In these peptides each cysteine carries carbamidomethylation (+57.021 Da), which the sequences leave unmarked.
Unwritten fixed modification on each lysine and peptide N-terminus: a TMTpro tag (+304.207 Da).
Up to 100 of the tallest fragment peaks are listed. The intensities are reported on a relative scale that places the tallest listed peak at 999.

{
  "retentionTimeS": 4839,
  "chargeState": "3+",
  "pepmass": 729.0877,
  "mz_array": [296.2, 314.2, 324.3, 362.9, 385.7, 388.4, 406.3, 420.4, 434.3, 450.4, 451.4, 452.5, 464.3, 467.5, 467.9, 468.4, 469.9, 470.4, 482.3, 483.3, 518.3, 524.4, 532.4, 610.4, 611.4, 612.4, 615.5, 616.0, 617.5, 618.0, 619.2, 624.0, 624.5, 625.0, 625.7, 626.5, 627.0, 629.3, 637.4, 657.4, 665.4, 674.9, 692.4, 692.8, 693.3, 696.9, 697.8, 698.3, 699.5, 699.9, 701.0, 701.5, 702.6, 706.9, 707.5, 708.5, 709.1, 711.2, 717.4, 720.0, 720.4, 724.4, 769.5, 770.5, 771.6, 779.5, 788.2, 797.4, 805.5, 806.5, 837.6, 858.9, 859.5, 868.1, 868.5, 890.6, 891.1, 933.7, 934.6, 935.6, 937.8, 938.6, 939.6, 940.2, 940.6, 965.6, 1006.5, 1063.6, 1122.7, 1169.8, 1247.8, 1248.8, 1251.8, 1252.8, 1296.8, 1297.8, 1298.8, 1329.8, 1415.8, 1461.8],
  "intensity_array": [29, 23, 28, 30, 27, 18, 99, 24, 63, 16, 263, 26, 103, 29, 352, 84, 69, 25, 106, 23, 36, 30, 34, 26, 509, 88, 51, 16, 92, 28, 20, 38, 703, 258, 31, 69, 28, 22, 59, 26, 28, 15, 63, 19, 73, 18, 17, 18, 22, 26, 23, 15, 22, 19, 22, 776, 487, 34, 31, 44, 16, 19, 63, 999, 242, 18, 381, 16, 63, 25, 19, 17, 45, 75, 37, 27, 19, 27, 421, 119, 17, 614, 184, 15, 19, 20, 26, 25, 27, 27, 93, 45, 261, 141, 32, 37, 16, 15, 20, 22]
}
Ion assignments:
| m/z | ion |
|---|---|
| 451.4 | y(1) |
| 611.4 | y(2) |
| 362.9 | y(3)++ |
| 934.6 | y(5) |
| 467.9 | y(5)++ |
| 1063.6 | y(6) |
| 532.4 | y(6)++ |
| 1247.8 | y(8) |
| 624.5 | y(8)++ |
| 1415.8 | y(10) |
| 708.5 | y(10)++ |
| 890.6 | y(14)++ |
| 406.3 | b(1) |
| 657.4 | b(4) |
| 770.5 | b(5) |
| 938.6 | b(7) |
| 469.9 | b(7)++ |
| 518.3 | b(8)++ |
| 1122.7 | b(9) |
| 1251.8 | b(10) |
| 626.5 | b(10)++ |
| 1461.8 | b(12) |
| 788.2 | b(13)++ |
| 868.1 | b(14)++ |
| 707.5 | y(3)-NH3 |
| 617.5 | b(10)-H2O++ |
| 452.5 | y(1) isotope |
| 612.4 | y(2) isotope |
| 771.6 | b(5) isotope |
| 935.6 | y(5) isotope |
| 939.6 | b(7) isotope |
| 1248.8 | y(8) isotope |
| 1252.8 | b(10) isotope |
Proposed peptide: TPPGIPAPSEPLLCK
How sure: very strong
Modified residues: only the fixed ones
Matched intensity: 71%
From protein: RNA-binding motif, single-stranded-interacting protein 3 (RBMS3, Q6XE24)
Location: 207-221
Protein's organism: Homo sapiens
Measured neutral mass: 2184.241 Da

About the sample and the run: In terms of species, the sample is from Homo sapiens. Protease: trypsin. Fragmentation was carried out by CID, with Orbitrap Fusion Lumos as the instrument. Expect fragment mass errors of up to 0.5 m/z.